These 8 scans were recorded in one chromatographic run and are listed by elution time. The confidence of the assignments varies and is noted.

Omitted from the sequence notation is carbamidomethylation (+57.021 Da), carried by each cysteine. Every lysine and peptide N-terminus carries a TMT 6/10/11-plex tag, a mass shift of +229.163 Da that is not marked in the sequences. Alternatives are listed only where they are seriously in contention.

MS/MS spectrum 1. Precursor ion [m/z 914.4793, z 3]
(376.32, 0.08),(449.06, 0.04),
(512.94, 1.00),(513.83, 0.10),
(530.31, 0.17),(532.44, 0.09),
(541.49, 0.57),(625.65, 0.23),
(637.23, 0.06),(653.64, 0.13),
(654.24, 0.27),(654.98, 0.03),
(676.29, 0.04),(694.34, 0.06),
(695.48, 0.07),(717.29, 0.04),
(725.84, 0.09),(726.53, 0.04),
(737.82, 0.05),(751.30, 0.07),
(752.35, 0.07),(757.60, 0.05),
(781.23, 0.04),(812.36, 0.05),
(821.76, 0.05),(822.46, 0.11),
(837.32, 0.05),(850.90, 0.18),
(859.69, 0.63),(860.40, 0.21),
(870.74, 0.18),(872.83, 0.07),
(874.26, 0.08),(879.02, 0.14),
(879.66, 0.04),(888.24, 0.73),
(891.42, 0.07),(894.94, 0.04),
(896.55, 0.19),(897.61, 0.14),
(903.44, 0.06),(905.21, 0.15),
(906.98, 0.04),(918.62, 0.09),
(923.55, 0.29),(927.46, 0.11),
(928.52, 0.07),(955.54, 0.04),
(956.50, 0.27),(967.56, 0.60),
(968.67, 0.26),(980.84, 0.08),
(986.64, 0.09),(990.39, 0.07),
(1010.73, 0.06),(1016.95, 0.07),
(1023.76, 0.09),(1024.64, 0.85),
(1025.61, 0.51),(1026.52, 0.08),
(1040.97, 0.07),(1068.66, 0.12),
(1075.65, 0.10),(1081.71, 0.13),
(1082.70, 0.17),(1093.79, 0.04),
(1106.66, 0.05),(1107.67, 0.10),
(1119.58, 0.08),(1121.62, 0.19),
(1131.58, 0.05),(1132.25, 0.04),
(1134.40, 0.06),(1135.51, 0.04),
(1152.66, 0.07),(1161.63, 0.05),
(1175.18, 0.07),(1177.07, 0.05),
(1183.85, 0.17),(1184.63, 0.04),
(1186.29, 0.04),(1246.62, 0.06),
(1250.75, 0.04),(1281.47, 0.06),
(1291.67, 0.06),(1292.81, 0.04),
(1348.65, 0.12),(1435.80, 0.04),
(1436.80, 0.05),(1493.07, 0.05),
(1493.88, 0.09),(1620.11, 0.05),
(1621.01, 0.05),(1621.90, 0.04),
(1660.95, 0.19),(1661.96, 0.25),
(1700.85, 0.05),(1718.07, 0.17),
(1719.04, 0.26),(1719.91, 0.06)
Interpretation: GEGGPP[Oxidation]GVAGPP[Oxidation]GGSGPAGPP[Oxidation]GPQGVK [0.60]; else GEGGPP[Oxidation]GVAGPP[Oxidation]GGSGPAGPPGP[Oxidation]QGVK [0.05]; else none of these [0.35]
Localization is not certain.
Matched peaks (best match): 376.32 [y1], 512.94 [y8++ or b10++], 530.31 [b4], 532.44 [y3], 541.49 [y9++], 625.65 [y11++], 725.84 [y14++], 757.60 [y5], 859.69 [y17++ or b19++], 879.02 [y18-H2O++], 888.24 [y18++], 896.55 [b8], 897.61 [b8 13C], 923.55 [y19++], 955.54 [b21-H2O++], 967.56 [b9], 968.67 [b9 13C], 1024.64 [y8 or b10], 1081.71 [y9], 1106.66 [y23++], 1121.62 [b11], 1152.66 [y10], 1183.85 [b26++], 1291.67 [b13], 1292.81 [b13 13C], 1348.65 [b14], 1435.80 [b15], 1621.01 [y16], 1621.90 [y16 13C], 1660.95 [b18], 1718.07 [y17]

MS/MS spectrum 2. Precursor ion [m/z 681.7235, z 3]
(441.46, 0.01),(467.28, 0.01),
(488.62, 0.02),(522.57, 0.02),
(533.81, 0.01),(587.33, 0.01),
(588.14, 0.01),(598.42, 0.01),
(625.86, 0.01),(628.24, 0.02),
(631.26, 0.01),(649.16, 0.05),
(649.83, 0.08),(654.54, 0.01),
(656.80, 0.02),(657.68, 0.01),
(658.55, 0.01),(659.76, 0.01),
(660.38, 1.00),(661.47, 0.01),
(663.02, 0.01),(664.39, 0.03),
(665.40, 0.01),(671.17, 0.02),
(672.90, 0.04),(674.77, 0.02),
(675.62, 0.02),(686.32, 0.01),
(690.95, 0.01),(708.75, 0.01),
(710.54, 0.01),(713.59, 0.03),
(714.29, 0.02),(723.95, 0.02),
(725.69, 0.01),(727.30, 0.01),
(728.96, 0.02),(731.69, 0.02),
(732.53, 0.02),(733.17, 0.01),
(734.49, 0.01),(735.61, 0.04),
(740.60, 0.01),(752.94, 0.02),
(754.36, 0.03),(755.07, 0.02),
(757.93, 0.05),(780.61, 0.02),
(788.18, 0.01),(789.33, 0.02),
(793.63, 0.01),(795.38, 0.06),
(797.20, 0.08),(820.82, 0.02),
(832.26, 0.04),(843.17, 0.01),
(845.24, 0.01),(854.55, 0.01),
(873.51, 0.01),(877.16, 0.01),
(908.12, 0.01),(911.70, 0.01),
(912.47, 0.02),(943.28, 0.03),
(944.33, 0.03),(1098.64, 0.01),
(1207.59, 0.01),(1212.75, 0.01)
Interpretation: none found

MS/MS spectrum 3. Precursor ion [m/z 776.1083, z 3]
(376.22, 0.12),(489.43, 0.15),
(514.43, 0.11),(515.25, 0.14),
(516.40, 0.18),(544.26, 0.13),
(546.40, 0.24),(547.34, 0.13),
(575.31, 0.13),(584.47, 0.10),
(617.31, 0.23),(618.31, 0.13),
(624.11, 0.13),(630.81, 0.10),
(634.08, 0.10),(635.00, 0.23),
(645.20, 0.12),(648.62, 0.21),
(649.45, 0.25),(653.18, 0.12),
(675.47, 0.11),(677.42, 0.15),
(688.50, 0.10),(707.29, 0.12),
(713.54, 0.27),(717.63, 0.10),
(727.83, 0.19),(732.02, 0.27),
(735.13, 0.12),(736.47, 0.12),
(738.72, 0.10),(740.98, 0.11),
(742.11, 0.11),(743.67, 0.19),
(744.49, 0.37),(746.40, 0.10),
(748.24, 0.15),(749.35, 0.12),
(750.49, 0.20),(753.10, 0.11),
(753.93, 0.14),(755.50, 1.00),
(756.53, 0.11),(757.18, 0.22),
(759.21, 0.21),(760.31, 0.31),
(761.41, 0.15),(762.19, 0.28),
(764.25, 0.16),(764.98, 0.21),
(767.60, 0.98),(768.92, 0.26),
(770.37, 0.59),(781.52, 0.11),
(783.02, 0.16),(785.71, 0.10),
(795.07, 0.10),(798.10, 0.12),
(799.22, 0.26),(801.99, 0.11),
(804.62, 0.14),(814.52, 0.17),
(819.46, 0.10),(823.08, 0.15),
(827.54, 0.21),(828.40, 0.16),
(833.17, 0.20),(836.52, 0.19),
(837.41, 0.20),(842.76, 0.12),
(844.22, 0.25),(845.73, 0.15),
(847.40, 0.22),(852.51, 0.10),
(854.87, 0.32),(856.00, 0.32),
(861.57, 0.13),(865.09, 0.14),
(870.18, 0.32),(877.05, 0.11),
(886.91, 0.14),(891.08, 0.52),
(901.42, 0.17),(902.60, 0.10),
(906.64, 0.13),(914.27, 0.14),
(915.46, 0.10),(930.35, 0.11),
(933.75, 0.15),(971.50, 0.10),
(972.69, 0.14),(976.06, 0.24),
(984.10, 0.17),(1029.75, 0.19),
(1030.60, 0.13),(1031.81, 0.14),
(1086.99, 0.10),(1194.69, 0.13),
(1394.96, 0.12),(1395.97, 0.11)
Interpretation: IGDLQAFQGHGAGNLAGLK picked at isotope +1 [0.45]; else IGDLQAFQGHGAGN[Deamidated]LAGLK [0.20]; else IGDLQAFQ[Deamidated]GHGAGNLAGLK [0.15]; else none of these [0.20]
Matched peaks (best match): 376.22 [y1], 489.43 [y2], 515.25 [b3 or y9++], 546.40 [y3], 617.31 [y4], 677.42 [b11++], 785.71 [y14++], 854.87 [b15++], 901.42 [y7], 902.60 [y7 13C], 972.69 [y8]

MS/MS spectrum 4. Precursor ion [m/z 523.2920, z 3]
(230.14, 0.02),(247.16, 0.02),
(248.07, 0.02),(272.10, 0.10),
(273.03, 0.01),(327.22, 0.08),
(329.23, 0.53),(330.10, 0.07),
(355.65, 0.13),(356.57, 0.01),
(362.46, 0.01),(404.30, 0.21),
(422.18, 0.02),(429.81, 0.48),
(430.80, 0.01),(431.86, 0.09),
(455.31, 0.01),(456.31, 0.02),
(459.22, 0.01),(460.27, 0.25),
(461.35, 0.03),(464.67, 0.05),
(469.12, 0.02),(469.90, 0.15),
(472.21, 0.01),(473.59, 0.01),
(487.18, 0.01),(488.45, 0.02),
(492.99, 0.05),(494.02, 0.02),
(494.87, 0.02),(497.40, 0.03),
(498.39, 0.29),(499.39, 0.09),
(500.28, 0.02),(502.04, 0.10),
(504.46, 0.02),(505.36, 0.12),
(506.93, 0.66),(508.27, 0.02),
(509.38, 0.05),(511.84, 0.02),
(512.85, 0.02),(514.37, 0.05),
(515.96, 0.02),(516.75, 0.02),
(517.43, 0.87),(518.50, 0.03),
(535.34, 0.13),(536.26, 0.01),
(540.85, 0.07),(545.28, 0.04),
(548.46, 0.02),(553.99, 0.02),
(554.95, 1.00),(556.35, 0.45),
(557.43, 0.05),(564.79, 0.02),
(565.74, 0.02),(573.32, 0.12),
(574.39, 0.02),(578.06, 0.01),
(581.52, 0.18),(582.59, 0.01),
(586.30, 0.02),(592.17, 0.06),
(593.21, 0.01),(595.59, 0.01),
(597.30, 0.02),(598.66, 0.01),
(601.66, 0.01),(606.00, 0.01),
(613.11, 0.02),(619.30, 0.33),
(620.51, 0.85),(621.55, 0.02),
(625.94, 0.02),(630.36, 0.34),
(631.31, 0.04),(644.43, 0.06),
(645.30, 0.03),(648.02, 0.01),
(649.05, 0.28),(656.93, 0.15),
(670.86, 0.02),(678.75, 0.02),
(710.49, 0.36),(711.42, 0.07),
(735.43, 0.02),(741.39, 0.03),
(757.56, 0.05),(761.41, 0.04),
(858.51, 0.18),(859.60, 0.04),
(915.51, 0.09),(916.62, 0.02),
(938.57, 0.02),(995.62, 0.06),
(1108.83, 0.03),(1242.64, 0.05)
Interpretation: VGLGPGPMGLMGPR [0.99]
Calculated mass: 1566.8577 Da | Matched intensity: 75% | Bond coverage: 9 of 13
Matched peaks: 272.10 [y2], 329.23 [y3 or b1], 355.65 [b6++], 404.30 [b7++], 429.81 [y8++], 460.27 [y4], 461.35 [y4 13C], 469.90 [b8++], 498.39 [b9++], 506.93 [y10++], 517.43 [precursor-H2O+++], 535.34 [y11++], 554.95 [b10++], 556.35 [b4], 557.43 [b4 13C], 573.32 [y5], 574.39 [y5 13C], 620.51 [y13++ or b11++], 630.36 [y6], 631.31 [y6 13C], 649.05 [b12++], 710.49 [b6], 711.42 [b6 13C], 761.41 [y7], 858.51 [y8], 859.60 [y8 13C], 915.51 [y9], 916.62 [y9 13C], 938.57 [b8], 995.62 [b9]

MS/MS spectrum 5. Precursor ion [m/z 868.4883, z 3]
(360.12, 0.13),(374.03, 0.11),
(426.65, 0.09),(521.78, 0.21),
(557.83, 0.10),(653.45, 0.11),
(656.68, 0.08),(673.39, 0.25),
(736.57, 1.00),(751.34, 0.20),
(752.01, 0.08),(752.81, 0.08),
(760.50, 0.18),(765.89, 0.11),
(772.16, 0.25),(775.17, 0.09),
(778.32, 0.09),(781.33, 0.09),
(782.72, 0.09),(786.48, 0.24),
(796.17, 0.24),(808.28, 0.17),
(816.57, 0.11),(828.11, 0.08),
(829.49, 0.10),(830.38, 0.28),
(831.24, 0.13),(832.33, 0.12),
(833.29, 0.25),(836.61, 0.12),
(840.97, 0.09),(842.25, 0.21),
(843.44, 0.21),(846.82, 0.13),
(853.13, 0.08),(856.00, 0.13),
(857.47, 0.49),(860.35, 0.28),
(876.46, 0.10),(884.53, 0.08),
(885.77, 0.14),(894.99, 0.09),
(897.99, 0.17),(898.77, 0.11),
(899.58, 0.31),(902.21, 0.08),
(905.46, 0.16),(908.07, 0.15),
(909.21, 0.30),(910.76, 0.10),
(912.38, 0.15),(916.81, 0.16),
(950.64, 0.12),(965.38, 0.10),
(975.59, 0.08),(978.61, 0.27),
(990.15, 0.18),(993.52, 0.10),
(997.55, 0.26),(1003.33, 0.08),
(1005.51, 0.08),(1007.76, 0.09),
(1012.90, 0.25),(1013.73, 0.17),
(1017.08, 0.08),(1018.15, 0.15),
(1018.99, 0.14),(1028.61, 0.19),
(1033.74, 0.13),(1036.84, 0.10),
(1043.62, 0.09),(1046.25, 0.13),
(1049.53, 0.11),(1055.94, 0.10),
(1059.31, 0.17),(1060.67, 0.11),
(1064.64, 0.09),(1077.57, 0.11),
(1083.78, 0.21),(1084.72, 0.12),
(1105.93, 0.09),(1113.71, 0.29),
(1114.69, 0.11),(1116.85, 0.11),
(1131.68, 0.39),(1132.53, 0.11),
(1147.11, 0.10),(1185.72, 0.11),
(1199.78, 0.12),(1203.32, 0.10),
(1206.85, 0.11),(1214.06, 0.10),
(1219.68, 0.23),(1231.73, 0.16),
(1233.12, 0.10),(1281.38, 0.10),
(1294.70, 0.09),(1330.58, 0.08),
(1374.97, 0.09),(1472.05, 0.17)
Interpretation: GHCYLLSAPGPHALLLVTQLGR picked at isotope +1 [0.99]
Calculated mass: 2601.4416 Da | Matched intensity: 26% | Bond coverage: 9 of 21
Matched peaks: 673.39 [y6], 736.57 [y14++], 760.50 [b12++], 772.16 [y15++], 786.48 [y7], 796.17 [b13++], 860.35 [b5], 899.58 [y8], 909.21 [b15++], 1060.67 [b7], 1083.78 [y10], 1084.72 [y10 13C], 1131.68 [b8], 1132.53 [b8 13C], 1374.97 [y13]

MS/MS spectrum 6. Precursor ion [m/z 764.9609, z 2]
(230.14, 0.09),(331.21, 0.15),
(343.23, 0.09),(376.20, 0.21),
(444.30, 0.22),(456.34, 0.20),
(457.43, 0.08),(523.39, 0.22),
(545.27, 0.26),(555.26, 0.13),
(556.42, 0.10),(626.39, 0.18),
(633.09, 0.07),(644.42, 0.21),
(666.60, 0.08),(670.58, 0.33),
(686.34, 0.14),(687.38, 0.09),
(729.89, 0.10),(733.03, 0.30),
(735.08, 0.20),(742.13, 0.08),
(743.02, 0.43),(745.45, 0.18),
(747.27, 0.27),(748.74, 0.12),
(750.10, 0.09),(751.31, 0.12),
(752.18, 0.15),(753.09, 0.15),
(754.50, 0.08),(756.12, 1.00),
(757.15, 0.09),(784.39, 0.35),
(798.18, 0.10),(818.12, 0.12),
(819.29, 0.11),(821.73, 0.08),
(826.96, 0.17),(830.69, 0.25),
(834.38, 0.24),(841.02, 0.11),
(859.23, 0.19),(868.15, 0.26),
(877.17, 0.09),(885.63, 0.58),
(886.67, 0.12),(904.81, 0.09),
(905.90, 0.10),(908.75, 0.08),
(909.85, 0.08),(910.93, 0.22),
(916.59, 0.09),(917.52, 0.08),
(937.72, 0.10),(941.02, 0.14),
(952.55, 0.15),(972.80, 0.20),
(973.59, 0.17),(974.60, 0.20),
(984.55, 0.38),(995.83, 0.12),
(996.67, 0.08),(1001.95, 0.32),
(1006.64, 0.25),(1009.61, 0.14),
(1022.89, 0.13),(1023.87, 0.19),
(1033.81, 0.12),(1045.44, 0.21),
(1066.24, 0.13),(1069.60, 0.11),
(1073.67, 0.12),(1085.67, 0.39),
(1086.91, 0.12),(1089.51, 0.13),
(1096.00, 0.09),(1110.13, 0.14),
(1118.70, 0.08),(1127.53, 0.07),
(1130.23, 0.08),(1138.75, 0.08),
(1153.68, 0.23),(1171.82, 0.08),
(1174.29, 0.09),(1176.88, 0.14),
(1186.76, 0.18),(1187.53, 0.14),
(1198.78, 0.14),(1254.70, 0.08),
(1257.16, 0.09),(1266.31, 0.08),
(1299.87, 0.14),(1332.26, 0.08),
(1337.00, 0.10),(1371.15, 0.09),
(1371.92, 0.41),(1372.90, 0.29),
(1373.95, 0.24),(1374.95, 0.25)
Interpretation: TLTVTNFFK [0.99]
Calculated mass: 1527.9067 Da | Matched intensity: 32% | Bond coverage: 8 of 8
Matched peaks: 331.21 [b1], 376.20 [y1], 444.30 [b2], 523.39 [y2], 545.27 [b3], 626.39 [b4-H2O], 644.42 [b4], 670.58 [y3], 745.45 [b5], 756.12 [precursor-H2O++], 784.39 [y4], 885.63 [y5], 886.67 [y5 13C], 984.55 [y6], 1006.64 [b7], 1085.67 [y7], 1153.68 [b8], 1198.78 [y8]

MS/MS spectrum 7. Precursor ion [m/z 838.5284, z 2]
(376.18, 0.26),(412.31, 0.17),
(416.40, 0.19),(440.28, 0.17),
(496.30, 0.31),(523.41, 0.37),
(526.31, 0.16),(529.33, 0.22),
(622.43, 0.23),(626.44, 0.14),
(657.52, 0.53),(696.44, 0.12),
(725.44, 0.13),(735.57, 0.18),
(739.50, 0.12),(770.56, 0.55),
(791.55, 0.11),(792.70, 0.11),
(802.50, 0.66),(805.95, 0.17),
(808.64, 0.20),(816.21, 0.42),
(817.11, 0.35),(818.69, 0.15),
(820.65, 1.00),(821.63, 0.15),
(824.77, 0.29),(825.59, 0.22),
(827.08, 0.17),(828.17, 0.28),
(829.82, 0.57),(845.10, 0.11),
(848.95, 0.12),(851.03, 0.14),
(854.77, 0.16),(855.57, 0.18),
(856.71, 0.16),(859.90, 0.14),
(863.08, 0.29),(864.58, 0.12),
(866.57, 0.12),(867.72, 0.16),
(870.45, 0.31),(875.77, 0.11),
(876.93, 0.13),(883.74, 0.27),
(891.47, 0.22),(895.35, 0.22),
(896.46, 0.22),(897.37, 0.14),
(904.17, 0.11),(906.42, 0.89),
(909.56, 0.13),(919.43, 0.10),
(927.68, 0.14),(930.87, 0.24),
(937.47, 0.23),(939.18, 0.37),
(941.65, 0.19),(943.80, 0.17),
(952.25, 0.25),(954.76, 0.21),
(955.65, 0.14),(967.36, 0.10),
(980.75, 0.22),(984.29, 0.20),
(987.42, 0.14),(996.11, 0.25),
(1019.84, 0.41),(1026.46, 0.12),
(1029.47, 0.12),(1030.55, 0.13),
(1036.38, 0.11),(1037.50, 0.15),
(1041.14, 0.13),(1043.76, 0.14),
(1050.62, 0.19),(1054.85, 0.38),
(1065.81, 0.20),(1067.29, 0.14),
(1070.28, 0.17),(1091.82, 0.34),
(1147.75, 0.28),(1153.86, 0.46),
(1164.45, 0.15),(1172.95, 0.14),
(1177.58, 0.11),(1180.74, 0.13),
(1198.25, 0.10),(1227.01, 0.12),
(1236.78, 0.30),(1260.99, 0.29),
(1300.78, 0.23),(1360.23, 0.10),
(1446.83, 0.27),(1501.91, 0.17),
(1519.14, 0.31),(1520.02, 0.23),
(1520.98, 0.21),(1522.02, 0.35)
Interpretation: SVLQLGNIVFK [0.99]
Calculated mass: 1675.0438 Da | Matched intensity: 27% | Bond coverage: 8 of 10
Matched peaks: 376.18 [y1], 416.40 [b2], 523.41 [y2], 529.33 [b3], 622.43 [y3], 657.52 [b4], 735.57 [y4], 770.56 [b5], 829.82 [precursor-H2O++], 906.42 [y6], 941.65 [b7], 1019.84 [y7], 1054.85 [b8], 1147.75 [y8], 1153.86 [b9], 1260.99 [y9], 1300.78 [b10]

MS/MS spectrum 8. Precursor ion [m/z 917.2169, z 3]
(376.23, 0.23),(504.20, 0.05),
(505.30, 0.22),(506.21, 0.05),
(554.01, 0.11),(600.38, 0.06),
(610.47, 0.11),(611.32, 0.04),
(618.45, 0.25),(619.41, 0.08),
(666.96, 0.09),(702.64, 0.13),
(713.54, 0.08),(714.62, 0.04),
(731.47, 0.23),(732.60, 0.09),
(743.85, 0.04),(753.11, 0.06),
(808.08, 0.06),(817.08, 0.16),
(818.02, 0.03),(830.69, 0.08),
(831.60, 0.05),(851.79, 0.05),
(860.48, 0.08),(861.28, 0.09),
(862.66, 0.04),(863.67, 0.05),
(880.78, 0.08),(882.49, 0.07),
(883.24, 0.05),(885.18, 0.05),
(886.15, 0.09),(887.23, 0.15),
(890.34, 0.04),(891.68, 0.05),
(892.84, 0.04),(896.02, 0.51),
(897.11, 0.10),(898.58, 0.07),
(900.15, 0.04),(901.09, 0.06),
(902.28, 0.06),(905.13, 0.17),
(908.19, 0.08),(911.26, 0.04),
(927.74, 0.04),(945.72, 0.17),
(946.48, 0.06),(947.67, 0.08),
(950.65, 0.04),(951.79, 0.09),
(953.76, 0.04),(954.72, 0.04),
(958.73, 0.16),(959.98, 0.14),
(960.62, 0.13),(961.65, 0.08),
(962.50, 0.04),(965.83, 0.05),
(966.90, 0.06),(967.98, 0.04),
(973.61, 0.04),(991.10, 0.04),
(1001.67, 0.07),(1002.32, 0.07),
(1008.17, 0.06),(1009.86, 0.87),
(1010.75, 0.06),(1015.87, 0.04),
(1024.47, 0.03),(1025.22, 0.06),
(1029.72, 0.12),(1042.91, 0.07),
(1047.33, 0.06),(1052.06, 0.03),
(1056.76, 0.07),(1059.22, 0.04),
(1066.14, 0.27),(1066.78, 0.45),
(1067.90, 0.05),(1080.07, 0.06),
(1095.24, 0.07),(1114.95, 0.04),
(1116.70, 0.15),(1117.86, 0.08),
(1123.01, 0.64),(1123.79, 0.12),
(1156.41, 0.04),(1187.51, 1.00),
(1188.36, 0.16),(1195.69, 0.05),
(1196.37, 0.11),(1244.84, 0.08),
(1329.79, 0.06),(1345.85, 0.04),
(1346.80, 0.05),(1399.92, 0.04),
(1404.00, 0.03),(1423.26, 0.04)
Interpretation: IISQHQAVIIATQSAQVLLEK picked at isotope +1 [0.99]
Calculated mass: 2747.6315 Da | Matched intensity: 58% | Bond coverage: 13 of 20
Matched peaks: 376.23 [y1], 505.30 [y2], 506.21 [y2 13C], 554.01 [b8++], 600.38 [y3-H2O], 610.47 [b9++], 618.45 [y3], 619.41 [y3 13C], 666.96 [b10++], 702.64 [b11++], 713.54 [y4-H2O], 714.62 [y4-H2O 13C], 731.47 [y4], 732.60 [y4 13C], 753.11 [b12++], 817.08 [b13++], 830.69 [y5], 831.60 [y5 13C], 860.48 [b14++], 887.23 [b15-H2O++], 896.02 [b15++], 958.73 [y6], 959.98 [b16++], 1009.86 [b17++], 1029.72 [y7], 1066.14 [b18++], 1116.70 [y8], 1117.86 [y8 13C], 1123.01 [b19++], 1187.51 [b20++], 1244.84 [y9], 1345.85 [y10], 1404.00 [b11]

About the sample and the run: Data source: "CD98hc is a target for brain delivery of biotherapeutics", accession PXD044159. Sample species: Homo sapiens. Digestion was done with trypsin. Note that the data were acquired on Orbitrap Fusion with CID fragmentation. The fragment scans are low resolution (about ±0.5 m/z).